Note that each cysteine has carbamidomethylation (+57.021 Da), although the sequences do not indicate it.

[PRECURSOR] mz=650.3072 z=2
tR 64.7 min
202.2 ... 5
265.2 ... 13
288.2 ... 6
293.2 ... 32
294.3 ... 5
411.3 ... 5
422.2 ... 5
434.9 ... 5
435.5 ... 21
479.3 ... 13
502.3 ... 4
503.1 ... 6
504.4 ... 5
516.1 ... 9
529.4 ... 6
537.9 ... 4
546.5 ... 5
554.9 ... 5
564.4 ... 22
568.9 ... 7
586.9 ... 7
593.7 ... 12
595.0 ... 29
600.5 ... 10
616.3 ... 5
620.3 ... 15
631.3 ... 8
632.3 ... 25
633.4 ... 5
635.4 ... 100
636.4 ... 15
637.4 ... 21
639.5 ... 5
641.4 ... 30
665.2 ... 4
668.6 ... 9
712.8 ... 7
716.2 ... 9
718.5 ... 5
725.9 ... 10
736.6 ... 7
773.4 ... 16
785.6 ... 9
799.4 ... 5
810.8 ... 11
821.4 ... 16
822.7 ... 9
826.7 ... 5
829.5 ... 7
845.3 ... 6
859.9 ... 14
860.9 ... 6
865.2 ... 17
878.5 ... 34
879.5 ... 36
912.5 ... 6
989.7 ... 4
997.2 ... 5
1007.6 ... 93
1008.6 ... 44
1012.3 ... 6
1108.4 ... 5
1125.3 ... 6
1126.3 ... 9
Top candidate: YEEGWAEFIR (0.99)
Modifications: none
Elemental formula: C61H82N14O18
Theoretical neutral mass: 1298.5932 Da
Intensity explained: 53%
Cleavages seen: 8 of 9
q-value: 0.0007
Source protein: Pre-rRNA-processing protein ESF2 (ESF2, P53743)
Protein's organism: Saccharomyces cerevisiae
Precursor neutral mass: 1298.600 Da
Ions assigned: [(288.2, "y2"), (435.5, "y3"), (564.4, "y4"), (635.4, "y5"), (821.4, "y6"), (411.3, "y6++"), (878.5, "y7"), (1007.6, "y8"), (504.4, "y8++"), (568.9, "y9++"), (293.2, "b2"), (422.2, "b3"), (479.3, "b4"), (665.2, "b5"), (718.5, "b6-H2O"), (265.2, "a2"), (641.4, "prec-H2O++"), (636.4, "y5 isotope"), (1008.6, "y8 isotope")]

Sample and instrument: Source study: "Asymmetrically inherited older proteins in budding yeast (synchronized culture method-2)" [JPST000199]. The sample under study is from Saccharomyces cerevisiae. Experimental condition: run type: fraction series; material: mother cells; time: one synchronized cell cycle from virgin G1 cells; fraction: 2. The digesting enzyme was trypsin. MS/MS acquired on LTQ Orbitrap. Fragments were measured at unit resolution, so match them within 0.5 m/z.